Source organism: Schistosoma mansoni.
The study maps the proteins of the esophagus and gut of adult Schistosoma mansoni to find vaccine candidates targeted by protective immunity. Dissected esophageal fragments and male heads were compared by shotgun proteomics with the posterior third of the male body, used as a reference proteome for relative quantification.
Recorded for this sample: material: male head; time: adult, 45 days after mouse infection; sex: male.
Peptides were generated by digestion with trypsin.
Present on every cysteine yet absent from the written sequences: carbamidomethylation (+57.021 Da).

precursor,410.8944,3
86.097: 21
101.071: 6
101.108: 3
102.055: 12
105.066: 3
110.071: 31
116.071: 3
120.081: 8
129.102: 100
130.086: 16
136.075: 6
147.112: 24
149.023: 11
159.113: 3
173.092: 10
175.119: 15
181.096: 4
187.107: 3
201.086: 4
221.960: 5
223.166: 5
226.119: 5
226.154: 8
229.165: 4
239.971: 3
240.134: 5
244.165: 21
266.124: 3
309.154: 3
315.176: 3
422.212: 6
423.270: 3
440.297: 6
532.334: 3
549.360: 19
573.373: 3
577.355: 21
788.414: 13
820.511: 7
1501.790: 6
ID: AKAEEEANKLK
Chance of being right: 0.60
Identified fragments: {"y1": 147.112, "y5": 573.373, "y1-H2O": 129.102, "y1-NH3": 130.086, "immonium L/I": 86.097, "immonium K": 101.108, "immonium E": 102.055}